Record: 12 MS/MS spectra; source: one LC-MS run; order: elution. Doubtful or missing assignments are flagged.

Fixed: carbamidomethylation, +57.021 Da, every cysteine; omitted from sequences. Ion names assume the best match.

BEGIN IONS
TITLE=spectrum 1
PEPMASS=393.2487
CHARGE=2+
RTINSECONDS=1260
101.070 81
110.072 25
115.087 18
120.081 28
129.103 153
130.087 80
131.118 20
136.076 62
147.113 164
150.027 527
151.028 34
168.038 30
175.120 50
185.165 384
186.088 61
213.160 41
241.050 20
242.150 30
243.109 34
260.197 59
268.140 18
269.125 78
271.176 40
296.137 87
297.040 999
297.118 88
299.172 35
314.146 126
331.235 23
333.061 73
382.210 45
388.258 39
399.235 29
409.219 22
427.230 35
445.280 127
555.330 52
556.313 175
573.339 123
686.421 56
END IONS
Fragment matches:
Q immonium	101.07
y1-H2O	129.10
y1-NH3	130.09
y1	147.11
a2	185.17
int. GGA	186.09
b2	213.16
int. GAI	242.15
int. QGG	243.11
y2	260.20
int. IQG	299.17
int. QGGA	314.15
y3	331.24
y4	388.26
y5	445.28
y6-NH3	556.31
y6	573.34
y7	686.42
Peptide call: VIQGGAIK (very strong, 99%)

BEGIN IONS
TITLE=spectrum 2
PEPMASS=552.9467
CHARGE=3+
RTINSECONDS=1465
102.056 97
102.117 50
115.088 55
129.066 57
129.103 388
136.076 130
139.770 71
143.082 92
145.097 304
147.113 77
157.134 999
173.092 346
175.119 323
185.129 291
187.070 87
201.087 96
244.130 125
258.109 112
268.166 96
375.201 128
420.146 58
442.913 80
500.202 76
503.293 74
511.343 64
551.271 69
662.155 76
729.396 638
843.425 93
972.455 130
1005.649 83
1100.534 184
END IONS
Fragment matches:
E immonium	102.06
int. AA-CO	115.09
int. GA	129.07
int. AA	143.08
int. TA-CO	145.10
a2	157.13
int. TA	173.09
y1	175.12
b2	185.13
int. EG	187.07
int. AE	201.09
int. TAA	244.13
int. AEG	258.11
b3-H2O	268.17
y3	375.20
y4	503.29
y6	729.40
y7	843.43
y10	1100.53
Peptide call: AITAAEGAENPEKAER (strong, 90%)

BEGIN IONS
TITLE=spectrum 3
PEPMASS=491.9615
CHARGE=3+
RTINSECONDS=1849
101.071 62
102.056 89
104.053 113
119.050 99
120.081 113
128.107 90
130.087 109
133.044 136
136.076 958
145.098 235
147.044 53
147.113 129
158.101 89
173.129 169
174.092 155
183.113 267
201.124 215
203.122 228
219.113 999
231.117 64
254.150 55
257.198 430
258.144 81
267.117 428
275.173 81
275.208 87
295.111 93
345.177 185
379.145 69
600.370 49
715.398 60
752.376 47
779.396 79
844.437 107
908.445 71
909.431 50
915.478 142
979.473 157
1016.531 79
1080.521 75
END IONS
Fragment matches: -
Peptide call: no reliable match

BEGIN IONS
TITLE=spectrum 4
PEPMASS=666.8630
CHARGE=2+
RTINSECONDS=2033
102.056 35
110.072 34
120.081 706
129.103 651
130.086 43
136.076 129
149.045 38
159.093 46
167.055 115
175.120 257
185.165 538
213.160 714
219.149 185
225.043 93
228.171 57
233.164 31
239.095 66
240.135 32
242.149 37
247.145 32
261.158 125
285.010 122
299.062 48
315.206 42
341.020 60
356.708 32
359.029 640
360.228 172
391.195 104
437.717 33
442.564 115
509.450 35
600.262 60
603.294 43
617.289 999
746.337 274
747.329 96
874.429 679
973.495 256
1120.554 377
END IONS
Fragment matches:
E immonium	102.06
F immonium	120.08
y1	175.12
a2	185.17
b2	213.16
int. FV-CO	219.15
int. VK	228.17
int. LF-CO	233.16
int. FV	247.15
int. LF	261.16
b3	360.23
y3	391.20
y7++	437.72
y5-NH3	600.26
y5	617.29
y6	746.34
y7	874.43
y8	973.50
y9	1120.55
Peptide call: VLFVKEPESER (very strong, 99%)

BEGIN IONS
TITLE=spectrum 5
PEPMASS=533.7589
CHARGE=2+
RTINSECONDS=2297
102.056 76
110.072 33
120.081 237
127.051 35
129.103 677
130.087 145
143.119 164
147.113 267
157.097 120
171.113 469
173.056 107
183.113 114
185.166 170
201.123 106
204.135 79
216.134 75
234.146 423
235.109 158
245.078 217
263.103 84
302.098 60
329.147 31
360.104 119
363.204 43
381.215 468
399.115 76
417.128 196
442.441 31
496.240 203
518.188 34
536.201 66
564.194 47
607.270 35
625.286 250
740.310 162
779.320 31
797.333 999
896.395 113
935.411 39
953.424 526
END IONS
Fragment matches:
E immonium	102.06
F immonium	120.08
y1-H2O	129.10
y1-NH3	130.09
a2	143.12
y1	147.11
int. GV	157.10
b2	171.11
int. GD	173.06
y2-H2O	216.13
y2	234.15
int. FS	235.11
int. DE	245.08
int. DF	263.10
int. GDE	302.10
int. GVGD	329.15
int. DED	360.10
y3-H2O	363.20
y3	381.22
int. GDED	417.13
y4	496.24
y5-H2O	607.27
y5	625.29
y6	740.31
y7-H2O	779.32
y7	797.33
y8	896.40
y9-H2O	935.41
y9	953.42
Peptide call: LGVGDEDFSK (very strong, 99%)

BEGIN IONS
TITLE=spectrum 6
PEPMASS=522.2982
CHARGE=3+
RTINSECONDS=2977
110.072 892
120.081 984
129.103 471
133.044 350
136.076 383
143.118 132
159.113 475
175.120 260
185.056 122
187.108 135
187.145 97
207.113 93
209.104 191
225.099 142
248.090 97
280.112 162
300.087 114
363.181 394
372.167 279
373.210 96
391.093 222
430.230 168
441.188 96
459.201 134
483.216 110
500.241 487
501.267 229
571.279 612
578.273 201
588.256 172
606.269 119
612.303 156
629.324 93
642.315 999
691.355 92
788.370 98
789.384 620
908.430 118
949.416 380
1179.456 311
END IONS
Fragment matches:
F immonium	120.08
y1-H2O	129.10
Y immonium	136.08
y3++	187.11
y3	373.21
y4	430.23
y5	501.27
y6-NH3	612.30
y6	629.32
Peptide call: AKYVLFTIQAGPEK (strong, 90%)
Further peaks fit a co-eluting peptide: YAHSFLSVDDCFAAHGMR/4 at m/z 521.74, with y1 175.12, y3 363.18, b3 372.17, b4 459.20, y4 500.24, y5 571.28, b5 606.27, y6 642.32, y7 789.38, y8 949.42

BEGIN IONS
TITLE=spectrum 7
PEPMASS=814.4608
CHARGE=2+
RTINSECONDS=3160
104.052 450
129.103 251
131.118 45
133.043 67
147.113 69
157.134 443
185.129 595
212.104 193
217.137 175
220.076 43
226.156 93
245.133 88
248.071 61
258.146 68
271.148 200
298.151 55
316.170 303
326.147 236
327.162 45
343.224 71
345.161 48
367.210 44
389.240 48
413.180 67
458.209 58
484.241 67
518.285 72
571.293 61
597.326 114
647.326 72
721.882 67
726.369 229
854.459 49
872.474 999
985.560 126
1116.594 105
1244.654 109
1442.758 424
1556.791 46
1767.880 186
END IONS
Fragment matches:
M immonium	104.05
y1-H2O	129.10
y1	147.11
y3	389.24
Peptide call: EGLKAVAAGMTPLELK (weak, 60%); or anything else (weak, 40%)
Further peaks fit a co-eluting peptide: ALMLCSPNNPTGAMIPKEELEK/3 at m/z 815.07, with b2 185.13, b3 316.17, y4 518.29, y5 647.33, y7 872.47, y8 985.56, y9 1116.59, y11 1244.65, y13 1442.76, y14 1556.79

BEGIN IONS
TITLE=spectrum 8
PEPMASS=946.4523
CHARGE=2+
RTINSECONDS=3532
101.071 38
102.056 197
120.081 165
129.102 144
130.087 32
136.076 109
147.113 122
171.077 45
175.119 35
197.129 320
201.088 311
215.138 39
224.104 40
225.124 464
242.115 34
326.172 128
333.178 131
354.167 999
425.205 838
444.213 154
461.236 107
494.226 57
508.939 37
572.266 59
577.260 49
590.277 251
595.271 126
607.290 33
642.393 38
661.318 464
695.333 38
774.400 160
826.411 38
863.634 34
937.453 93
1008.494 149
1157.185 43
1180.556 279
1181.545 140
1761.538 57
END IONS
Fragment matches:
Q immonium	101.07
E immonium	102.06
y1-H2O	129.10
y1-NH3	130.09
Y immonium	136.08
y1	147.11
a2	197.13
int. EA	201.09
b2	225.12
a3	326.17
y3	333.18
b3	354.17
b4	425.21
y4-NH3	444.21
y4	461.24
b5-H2O	494.23
y5-H2O	572.27
y5	590.28
b6-H2O	595.27
y6	661.32
b7-NH3	695.33
y7	774.40
y9	1008.49
y11	1180.56
Peptide call: [-17.0265]-QIEASTVGDAYIAEQGEK (very strong, 99%)

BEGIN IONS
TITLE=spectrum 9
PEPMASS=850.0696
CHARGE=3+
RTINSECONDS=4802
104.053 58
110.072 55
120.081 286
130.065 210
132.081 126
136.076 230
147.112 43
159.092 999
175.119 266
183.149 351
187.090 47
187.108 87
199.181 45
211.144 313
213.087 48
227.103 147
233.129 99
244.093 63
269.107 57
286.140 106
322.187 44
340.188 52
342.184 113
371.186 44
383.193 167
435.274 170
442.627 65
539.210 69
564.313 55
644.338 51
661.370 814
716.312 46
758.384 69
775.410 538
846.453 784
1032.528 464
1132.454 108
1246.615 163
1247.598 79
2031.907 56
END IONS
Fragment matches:
M immonium	104.05
F immonium	120.08
W immonium	159.09
y1	175.12
int. IP-CO	183.15
int. SV	187.11
int. IP	211.14
int. PE	227.10
int. NE	244.09
b3	286.14
y2	322.19
int. PEL	340.19
int. PIM	342.18
b4	383.19
y3	435.27
y4	564.31
y5-NH3	644.34
y5	661.37
int. PIMMNE	716.31
y6-NH3	758.38
y6	775.41
y7	846.45
y8	1032.53
y10	1246.62
Peptide call: GDIPIMMNEDSVDVWANPELFR (very strong, 99%)

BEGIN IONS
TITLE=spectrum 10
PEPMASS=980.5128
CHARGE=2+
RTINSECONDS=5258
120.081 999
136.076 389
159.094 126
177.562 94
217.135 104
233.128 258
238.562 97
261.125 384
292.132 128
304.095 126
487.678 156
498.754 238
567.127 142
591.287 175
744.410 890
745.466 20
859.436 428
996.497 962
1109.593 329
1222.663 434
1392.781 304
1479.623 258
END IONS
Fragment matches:
F immonium	120.08
W immonium	159.09
y8++	498.75
y6	744.41
y7	859.44
y8	996.50
y9	1109.59
y10	1222.66
y12	1392.78
Peptide call: FADSFGILIHDAWQALR (strong, 90%)

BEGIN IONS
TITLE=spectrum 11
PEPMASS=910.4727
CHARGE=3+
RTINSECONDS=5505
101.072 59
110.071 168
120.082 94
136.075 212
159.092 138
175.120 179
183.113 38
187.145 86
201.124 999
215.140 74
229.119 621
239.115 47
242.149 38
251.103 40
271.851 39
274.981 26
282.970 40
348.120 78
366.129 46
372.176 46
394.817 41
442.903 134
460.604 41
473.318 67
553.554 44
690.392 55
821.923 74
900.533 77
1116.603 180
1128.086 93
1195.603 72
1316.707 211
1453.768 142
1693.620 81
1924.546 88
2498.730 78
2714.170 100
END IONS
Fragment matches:
H immonium	110.07
Y immonium	136.08
y1	175.12
a2	201.12
b2	229.12
int. HT	239.12
int. SY	251.10
int. DSY-H2O	348.12
int. DSY	366.13
int. IEE	372.18
y4	473.32
y8	900.53
y10	1116.60
y20-H2O++	1128.09
y12	1316.71
y13	1453.77
Peptide call: DLLDSYIEEVVHTVSEAEINGIKR (strong, 90%)

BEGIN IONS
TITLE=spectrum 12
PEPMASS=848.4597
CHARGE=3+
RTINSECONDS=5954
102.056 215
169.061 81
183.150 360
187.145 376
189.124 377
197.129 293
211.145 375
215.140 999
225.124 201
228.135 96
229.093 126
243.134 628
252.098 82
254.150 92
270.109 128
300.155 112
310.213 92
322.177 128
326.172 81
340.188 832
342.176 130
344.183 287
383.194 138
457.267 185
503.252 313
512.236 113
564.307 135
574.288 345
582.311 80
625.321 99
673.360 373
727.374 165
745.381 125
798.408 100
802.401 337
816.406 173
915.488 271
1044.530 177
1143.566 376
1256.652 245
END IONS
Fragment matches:
a1	102.06
int. LP-CO	183.15
y2	189.12
int. LP	211.15
a2	215.14
b2-H2O	225.12
int. LN	228.14
int. NN	229.09
b2	243.13
int. AVE	300.16
b3-H2O	322.18
int. TIE-H2O	326.17
b3	340.19
int. LNN	342.18
int. TIE	344.18
int. ITIE	457.27
int. PLEY	503.25
b5-H2O	564.31
int. PLEYA	574.29
b5	582.31
int. PLEYAV	673.36
b6-H2O	727.37
b6	745.38
b7-H2O	798.41
b8	915.49
b9	1044.53
Peptide call: ELPLEYAVELNNLITIELEGTIG (strong, 90%)

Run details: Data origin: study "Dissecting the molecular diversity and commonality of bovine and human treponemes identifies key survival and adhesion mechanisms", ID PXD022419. The sample: material: cell pellet. Cleaved with trypsin. These spectra were measured on Q Exactive.